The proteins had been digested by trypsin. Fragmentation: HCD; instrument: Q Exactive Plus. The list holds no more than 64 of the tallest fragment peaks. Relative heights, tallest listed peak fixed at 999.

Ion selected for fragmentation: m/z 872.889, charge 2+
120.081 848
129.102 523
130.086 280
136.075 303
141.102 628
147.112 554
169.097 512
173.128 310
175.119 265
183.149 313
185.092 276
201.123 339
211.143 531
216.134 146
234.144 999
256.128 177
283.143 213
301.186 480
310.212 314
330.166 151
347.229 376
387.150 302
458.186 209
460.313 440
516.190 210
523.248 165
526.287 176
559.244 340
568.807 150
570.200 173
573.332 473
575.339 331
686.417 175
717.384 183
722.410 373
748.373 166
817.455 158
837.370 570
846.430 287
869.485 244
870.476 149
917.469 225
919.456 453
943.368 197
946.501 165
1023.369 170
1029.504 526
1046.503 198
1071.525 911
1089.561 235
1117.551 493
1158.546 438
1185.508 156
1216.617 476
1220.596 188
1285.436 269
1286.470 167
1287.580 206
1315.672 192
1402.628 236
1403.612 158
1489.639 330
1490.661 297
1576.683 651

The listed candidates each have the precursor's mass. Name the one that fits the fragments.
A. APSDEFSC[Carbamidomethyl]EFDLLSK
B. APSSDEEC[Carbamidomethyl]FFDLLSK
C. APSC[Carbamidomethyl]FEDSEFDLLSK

(B)
The b and y ions that match come to 12 for A, 17 for B and 12 for C.

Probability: 0.99
Labelled peaks:
120.081,imm F
129.102,y(1)-H2O
130.086,y(1)-NH3
141.102,a(2)
147.112,y(1)
169.097,b(2)
173.128,int LS-CO
185.092,int PS
201.123,int LS
216.134,y(2)-H2O
234.144,y(2)
256.128,b(3)
347.229,y(3)
387.150,int PSSD
458.186,b(5)
460.313,y(4)
516.190,int PSSDE
570.200,int C[Carbamidomethyl]FFD
575.339,y(5)
722.410,y(6)
837.370,y(14)^2
1023.369,b(9)
1029.504,y(8)
1158.546,y(9)
1287.580,y(10)
1402.628,y(11)
1489.639,y(12)
1576.683,y(13)